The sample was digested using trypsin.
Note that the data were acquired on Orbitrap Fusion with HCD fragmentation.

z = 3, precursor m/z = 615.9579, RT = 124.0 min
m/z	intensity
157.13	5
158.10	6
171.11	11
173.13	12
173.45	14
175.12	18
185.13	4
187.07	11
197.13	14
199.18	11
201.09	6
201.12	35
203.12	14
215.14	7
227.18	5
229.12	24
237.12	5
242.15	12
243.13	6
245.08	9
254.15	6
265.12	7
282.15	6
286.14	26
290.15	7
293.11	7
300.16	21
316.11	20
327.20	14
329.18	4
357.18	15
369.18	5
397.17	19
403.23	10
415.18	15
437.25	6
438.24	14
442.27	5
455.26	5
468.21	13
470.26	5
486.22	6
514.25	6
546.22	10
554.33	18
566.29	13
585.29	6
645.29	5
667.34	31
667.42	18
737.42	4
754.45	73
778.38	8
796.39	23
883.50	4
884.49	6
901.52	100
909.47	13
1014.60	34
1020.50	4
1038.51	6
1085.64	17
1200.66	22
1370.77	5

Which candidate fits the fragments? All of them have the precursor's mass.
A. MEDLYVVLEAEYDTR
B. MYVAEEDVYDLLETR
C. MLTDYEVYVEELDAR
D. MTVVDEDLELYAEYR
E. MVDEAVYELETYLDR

E

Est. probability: 99%
Annotation: {"175.12": "y1", "203.12": "a2", "290.15": "y2", "403.23": "y3", "546.22": "b5", "566.29": "y4", "645.29": "b6", "667.34": "y5", "778.38": "y6-H2O", "796.39": "y6", "909.47": "y7", "1020.50": "y8-H2O", "1038.51": "y8"}